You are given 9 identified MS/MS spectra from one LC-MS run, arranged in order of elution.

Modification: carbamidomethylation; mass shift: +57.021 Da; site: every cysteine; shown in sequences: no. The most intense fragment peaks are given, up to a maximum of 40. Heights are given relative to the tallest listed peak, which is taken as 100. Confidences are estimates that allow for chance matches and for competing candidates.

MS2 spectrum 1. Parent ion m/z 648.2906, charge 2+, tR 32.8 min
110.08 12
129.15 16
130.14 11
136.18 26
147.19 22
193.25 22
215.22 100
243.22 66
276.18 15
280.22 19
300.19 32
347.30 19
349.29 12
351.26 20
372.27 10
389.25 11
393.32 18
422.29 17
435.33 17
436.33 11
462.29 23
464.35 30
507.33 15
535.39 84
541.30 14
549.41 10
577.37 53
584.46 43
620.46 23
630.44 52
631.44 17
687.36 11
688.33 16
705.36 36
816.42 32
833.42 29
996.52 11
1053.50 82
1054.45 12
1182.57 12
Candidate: LEGYQQDDAEK
Certainty: 99%
Other possibilities: nothing close
Fragment annotation:
129.15,y1-H2O
136.18,Y immonium
147.19,y1
215.22,a2
243.22,b2
276.18,y2
280.22,y5-H2O²⁺
300.19,b3
347.30,y3
435.33,a4
462.29,y4
577.37,y5
687.36,y6-H2O
688.33,y6-NH3
705.36,y6
816.42,b7-H2O or y7-NH3
833.42,y7
996.52,y8
1053.50,y9
1054.45,y9 isotope
1182.57,y10

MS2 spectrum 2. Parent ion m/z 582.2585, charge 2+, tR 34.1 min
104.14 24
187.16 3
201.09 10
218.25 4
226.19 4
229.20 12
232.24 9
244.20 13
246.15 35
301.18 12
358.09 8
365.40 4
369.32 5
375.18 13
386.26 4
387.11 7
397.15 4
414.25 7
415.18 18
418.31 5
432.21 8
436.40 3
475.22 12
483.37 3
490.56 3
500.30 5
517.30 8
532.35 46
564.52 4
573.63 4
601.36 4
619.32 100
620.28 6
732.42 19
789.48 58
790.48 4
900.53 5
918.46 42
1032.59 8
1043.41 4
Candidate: MNEGLSGGGEGR
Certainty: 99%
Other possibilities: nothing close
Fragment annotation:
218.25,a2
229.20,b2-NH3
232.24,y2
246.15,b2
301.18,y7-H2O²⁺
358.09,b3-NH3
375.18,b3
386.26,y9-H2O²⁺
414.25,b4-H2O
415.18,b4-NH3
418.31,y4
432.21,b4
475.22,y5
517.30,a5
532.35,y6
601.36,y7-H2O
619.32,y7
620.28,y7 isotope
732.42,y8
789.48,y9
790.48,y9 isotope
900.53,y10-H2O
918.46,y10
1032.59,y11

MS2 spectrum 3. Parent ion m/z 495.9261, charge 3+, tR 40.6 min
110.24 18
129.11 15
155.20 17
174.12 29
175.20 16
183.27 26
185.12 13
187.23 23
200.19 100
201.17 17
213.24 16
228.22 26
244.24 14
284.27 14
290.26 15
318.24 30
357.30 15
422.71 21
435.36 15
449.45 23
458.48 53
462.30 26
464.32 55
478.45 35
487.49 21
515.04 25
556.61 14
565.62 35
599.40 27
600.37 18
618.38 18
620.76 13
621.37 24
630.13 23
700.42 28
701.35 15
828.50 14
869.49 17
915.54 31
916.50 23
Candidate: NLETLSQTHTVSR
Certainty: 99%
Other possibilities: nothing close
Fragment annotation:
110.24,H immonium
175.20,y1
200.19,a2
228.22,b2
244.24,y2-H2O
357.30,b3
435.36,b8-H2O²⁺
449.45,y8-H2O²⁺
458.48,y8²⁺
462.30,y4
515.04,y9²⁺
565.62,y10²⁺
599.40,y5
630.13,y11²⁺
700.42,y6
701.35,y6 isotope
828.50,y7
869.49,b8-H2O
915.54,y8

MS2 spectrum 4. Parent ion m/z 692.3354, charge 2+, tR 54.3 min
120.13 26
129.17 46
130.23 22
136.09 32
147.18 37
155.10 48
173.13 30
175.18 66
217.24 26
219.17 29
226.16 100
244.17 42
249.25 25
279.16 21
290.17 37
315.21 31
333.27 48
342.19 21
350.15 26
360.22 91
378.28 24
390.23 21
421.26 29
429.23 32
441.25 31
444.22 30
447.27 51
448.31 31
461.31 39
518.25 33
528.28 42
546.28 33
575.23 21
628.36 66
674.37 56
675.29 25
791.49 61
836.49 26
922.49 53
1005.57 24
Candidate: ATAAM[Oxidation]MVPFDSVK
Certainty: 90%
Other possibilities: ATAAMM[Oxidation]VPFDSVK, probability 5%
Too few site-determining ions to place the modification firmly.
Fragment annotation (best match):
120.13,F immonium
129.17,y1-H2O
147.18,y1
155.10,b2-H2O
173.13,b2
226.16,b3-H2O
244.17,b3
315.21,b4
333.27,y3
444.22,b5-H2O
448.31,y4
575.23,b6-H2O
674.37,b7-H2O
675.29,b7-H2O isotope
791.49,y7
922.49,y8

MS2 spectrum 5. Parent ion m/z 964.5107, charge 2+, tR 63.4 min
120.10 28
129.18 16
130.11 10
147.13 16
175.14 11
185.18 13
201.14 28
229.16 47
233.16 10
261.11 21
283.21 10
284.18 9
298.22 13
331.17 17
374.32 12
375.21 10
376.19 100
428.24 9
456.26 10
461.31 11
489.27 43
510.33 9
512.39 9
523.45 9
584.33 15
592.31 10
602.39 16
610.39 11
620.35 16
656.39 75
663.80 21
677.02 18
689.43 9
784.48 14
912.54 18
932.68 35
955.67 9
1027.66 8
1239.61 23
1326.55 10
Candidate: DIFLLSPDDGAKPGQQVK
Certainty: 99%
Other possibilities: nothing close
Fragment annotation:
120.10,F immonium
129.18,y1-H2O
147.13,y1
201.14,a2
229.16,b2
374.32,y3
376.19,b3
461.31,a4
489.27,b4
584.33,b5-H2O
602.39,b5
620.35,y12²⁺
656.39,y6
663.80,y13²⁺
689.43,b6
784.48,y7
912.54,y9
955.67,precursor-H2O²⁺
1027.66,y10
1239.61,y12
1326.55,y13

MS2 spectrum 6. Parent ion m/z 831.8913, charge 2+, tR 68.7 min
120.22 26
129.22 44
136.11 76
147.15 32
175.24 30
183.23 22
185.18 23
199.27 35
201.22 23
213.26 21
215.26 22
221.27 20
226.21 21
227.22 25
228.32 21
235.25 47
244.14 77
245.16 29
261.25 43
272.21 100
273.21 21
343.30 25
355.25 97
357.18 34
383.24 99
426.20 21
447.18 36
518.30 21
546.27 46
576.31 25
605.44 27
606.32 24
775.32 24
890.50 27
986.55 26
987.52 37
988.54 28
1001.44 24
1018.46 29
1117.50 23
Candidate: [Gln->pyro-Glu]-QTGLYVQDQAEWNK
Certainty: 99%
Other possibilities: nothing close
Fragment annotation:
129.22,y1-H2O
136.11,Y immonium
147.15,y1
185.18,a2
213.26,b2
244.14,y2-NH3
261.25,y2
355.25,a4
383.24,b4
447.18,y3
518.30,a5
546.27,b5
576.31,y4
775.32,y6
890.50,y7
1001.44,y8-NH3
1018.46,y8
1117.50,y9

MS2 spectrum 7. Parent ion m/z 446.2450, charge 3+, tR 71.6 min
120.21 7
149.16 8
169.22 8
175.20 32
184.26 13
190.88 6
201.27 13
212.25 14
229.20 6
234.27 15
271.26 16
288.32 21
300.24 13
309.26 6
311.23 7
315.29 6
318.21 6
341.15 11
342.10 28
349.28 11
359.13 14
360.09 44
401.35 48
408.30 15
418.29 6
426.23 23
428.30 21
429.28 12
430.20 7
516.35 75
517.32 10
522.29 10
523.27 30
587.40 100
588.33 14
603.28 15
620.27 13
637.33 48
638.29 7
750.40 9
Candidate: NPPVNDLADIIR
Certainty: 99%
Other possibilities: nothing close
Fragment annotation:
175.20,y1
184.26,a2
201.27,y3²⁺
212.25,b2
271.26,y2-NH3
288.32,y2
309.26,b3
401.35,y3
408.30,b4 or y7²⁺
516.35,y4
517.32,y4 isotope
522.29,b5
587.40,y5
588.33,y5 isotope
637.33,b6
638.29,b6 isotope
750.40,b7

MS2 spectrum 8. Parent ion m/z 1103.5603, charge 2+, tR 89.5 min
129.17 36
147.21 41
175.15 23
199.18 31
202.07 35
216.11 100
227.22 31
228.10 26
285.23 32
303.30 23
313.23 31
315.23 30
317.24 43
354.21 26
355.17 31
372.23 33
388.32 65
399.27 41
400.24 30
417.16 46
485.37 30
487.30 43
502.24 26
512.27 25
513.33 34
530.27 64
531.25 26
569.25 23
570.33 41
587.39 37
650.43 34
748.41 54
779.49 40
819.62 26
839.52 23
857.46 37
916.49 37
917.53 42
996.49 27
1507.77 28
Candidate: SQSNLGITFNDLHEYVAGLK
Certainty: 99%
Other possibilities: nothing close
Fragment annotation:
129.17,y1-H2O
147.21,y1
199.18,b2-NH3
216.11,b2
285.23,b3-H2O
303.30,b3
317.24,y3
388.32,y4
399.27,b4-H2O
417.16,b4
487.30,y5
502.24,a5
512.27,b5-H2O
513.33,b5-NH3
530.27,b5
531.25,b5 isotope
569.25,b6-H2O
570.33,b6-NH3
587.39,b6
650.43,y6
779.49,y7
916.49,y8
996.49,y18²⁺

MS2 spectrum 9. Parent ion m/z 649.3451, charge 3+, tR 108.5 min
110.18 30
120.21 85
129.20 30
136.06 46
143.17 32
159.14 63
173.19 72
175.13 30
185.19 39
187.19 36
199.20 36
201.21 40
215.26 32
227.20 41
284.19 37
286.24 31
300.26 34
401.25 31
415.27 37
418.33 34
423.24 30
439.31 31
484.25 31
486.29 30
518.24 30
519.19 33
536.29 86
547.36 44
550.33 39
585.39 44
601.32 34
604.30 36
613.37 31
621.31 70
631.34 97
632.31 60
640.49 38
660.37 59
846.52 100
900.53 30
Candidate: TVDPAFGLDAIWIESALK
Certainty: 90%
Other possibilities: nothing close
Fragment annotation:
120.21,F immonium
159.14,W immonium
173.19,a2
201.21,b2
418.33,y4
484.25,b5
547.36,y5
613.37,b6-H2O
631.34,b6
660.37,y6
846.52,y7
900.53,b17²⁺

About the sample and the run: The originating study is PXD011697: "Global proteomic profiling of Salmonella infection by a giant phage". Conditions of this sample: organism: Salmonella enterica serovar Typhimurium; material: cells; medium: M9CA medium with glucose. The sample was digested using trypsin. These spectra were measured on Orbitrap Fusion Lumos. Fragments were measured at unit resolution, so match them within 0.5 m/z.